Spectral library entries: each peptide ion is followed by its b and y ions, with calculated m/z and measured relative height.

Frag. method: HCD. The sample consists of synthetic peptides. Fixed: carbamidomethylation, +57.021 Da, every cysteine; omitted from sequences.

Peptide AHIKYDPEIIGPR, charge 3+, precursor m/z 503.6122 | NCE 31
[175.119,170] y1;
[209.103,20] b2;
[221.642,30] y4^2;
[272.172,80] y2;
[278.184,10] y5^2;
[307.176,20] b5^2;
[322.187,40] b3;
[329.193,660] y3;
[364.690,220] b6^2;
[391.232,250] y7^2;
[413.216,150] b7^2;
[442.277,1000] y4;
[450.282,130] b4;
[477.738,250] b8^2;
[534.280,80] b9^2;
[555.361,550] y5;
[613.346,80] b5;
[684.404,140] y6;
[728.373,370] b6;
[781.457,190] y7;
[825.425,20] b7;
[896.484,20] y8;
[954.468,330] b8;
[1067.552,100] b9

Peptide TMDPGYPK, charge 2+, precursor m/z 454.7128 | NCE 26
[147.113,40] y1;
[233.095,190] b2;
[244.166,310] y2;
[281.155,40] y5^2;
[338.669,20] y6^2;
[348.122,140] b3;
[407.229,30] y3;
[464.250,40] y4;
[561.303,1000] y5;
[665.260,30] b6;
[676.330,490] y6;
[807.371,90] y7

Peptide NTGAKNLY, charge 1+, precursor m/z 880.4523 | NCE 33
[216.098,1000] b2;
[273.119,770] b3;
[344.156,840] b4;
[472.251,240] b5;
[537.303,650] y4;
[586.294,890] b6;
[665.362,190] y6;
[699.378,840] b7

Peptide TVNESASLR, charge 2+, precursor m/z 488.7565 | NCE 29
[175.119,30] y1;
[201.123,240] b2;
[288.203,10] y2;
[315.166,40] b3;
[375.235,40] y3;
[388.698,20] y7^2;
[444.209,10] b4;
[446.272,70] y4;
[533.304,240] y5;
[662.347,140] y6;
[776.390,1000] y7;
[875.458,10] y8

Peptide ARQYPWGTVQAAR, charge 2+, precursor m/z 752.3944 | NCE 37
[175.119,800] y1;
[228.146,290] b2;
[356.204,120] b3;
[519.267,150] b4;
[645.368,110] y6;
[702.389,230] y7;
[802.399,110] b6;
[888.469,220] y8;
[960.469,150] b8;
[985.521,1000] y9;
[1059.537,180] b9;
[1148.585,210] y10;
[1258.633,140] b11;
[1276.643,300] y11

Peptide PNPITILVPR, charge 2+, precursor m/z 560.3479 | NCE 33
[175.119,50] y1;
[212.103,480] b2;
[272.172,80] y2;
[371.240,90] y3;
[454.800,130] y8^2;
[484.324,160] y4;
[511.821,40] y9^2;
[597.408,140] y5;
[698.456,560] y6;
[811.540,100] y7;
[908.593,1000] y8;
[1022.636,80] y9

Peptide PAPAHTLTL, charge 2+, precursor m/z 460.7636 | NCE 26
[132.102,210] y1;
[169.097,690] b2;
[233.150,360] y2;
[288.150,200] b6^2;
[344.692,180] b7^2;
[376.719,220] y7^2;
[395.216,370] b8^2;
[474.246,80] b5;
[575.294,80] b6;
[584.340,80] y5;
[655.377,30] y6;
[688.378,140] b7;
[752.430,1000] y7;
[789.425,140] b8;
[823.467,230] y8

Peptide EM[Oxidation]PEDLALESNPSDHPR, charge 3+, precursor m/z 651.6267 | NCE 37
[175.119,160] y1;
[205.119,20] y3^2;
[272.172,360] y2;
[277.085,160] b2;
[306.148,10] y5^2;
[354.675,290] y6^2;
[409.231,900] y3;
[411.696,20] y7^2;
[455.212,250] y8^2;
[524.258,110] y4;
[576.276,10] y10^2;
[611.290,180] y5;
[611.794,20] y11^2;
[618.208,30] b5;
[708.342,1000] y6;
[731.292,50] b6;
[802.329,110] b7;
[822.385,170] y7;
[838.897,30] y15^2;
[909.417,430] y8;
[915.413,20] b8;
[1038.460,310] y9;
[1151.544,250] y10;
[1222.581,170] y11;
[1335.665,50] y12;
[1450.692,50] y13